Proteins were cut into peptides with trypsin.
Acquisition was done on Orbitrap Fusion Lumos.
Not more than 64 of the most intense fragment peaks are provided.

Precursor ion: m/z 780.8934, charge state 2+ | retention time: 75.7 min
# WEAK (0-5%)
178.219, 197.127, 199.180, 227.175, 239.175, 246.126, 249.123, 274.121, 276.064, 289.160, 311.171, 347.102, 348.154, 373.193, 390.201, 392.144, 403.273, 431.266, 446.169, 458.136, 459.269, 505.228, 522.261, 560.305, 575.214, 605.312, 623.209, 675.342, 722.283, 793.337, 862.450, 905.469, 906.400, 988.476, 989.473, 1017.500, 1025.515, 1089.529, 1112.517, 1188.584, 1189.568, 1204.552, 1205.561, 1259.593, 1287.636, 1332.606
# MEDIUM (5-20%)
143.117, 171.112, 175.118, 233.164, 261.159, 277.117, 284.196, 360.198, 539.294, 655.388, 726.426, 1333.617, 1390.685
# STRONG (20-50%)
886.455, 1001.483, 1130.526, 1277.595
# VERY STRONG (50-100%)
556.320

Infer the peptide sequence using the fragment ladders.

Neutral mass 1559.772 Da (precursor m/z 780.8934, 2+).

y fragments, read from the C-terminus, starting with one water and one proton (19.018):
y1 175.118: +156.100 = R
y2 289.160: +114.042 = N
y3 360.198: +71.038 = A
y4 459.269: +99.071 = V
y5 556.320: +97.051 = P
y6 655.388: +99.068 = V
y7 726.426: +71.038 = A
y8 886.455: +160.029 = C(+57.02)
y9 1001.483: +115.028 = D
y10 1130.526: +129.043 = E
y11 1277.595: +147.069 = F
y12 1390.685: +113.090 = L/I
Last y -> MH+ (whole peptide): 170.09 = a gap consistent with A + V, or G + L/I

b-ion ladder, read starting at the N-terminus, from a single proton (1.007):
b2 171.112: +170.105 = a gap consistent with A + V, or G + L/I
b3 284.196: +113.084 = L/I
b4 431.266: +147.070 = F
b5 560.305: +129.039 = E
b6 675.342: +115.037 = D
b8 906.400: +231.058 = a gap consistent with A + C(+57.02)

Reading, N- to C-terminus: [170.105]LFEDC[+57.0215]AVPVANR (unresolved stretches are given as masses). L = Leu or Ile.

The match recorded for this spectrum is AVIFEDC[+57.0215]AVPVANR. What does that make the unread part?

AV weighs 170.106, for the gap of 170.105.
The peptide's calculated mass is 1559.777 Da.

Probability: 99%
Fragment annotation: [(143.12, "a2+"), (171.11, "b2+"), (175.12, "y1+"), (197.13, "int. VP"), (233.16, "int. IF-CO"), (249.12, "int. FE-CO"), (261.16, "int. IF"), (276.06, "int. DC[+57.0215]"), (277.12, "int. FE"), (284.20, "b3+"), (289.16, "y2+"), (347.10, "int. DC[+57.0215]A"), (360.20, "y3+"), (390.20, "int. IFE"), (392.14, "int. FED"), (403.27, "a4+"), (431.27, "b4+"), (446.17, "int. DC[+57.0215]AV"), (459.27, "y4+"), (505.23, "int. IFED"), (539.29, "y5-NH3+"), (556.32, "y5+"), (560.31, "b5+"), (655.39, "y6+"), (675.34, "b6+"), (726.43, "y7+"), (886.46, "y8+"), (906.40, "b8+"), (1001.48, "y9+"), (1112.52, "y10-H2O+"), (1130.53, "y10+"), (1259.59, "y11-H2O+"), (1277.60, "y11+"), (1390.69, "y12+")]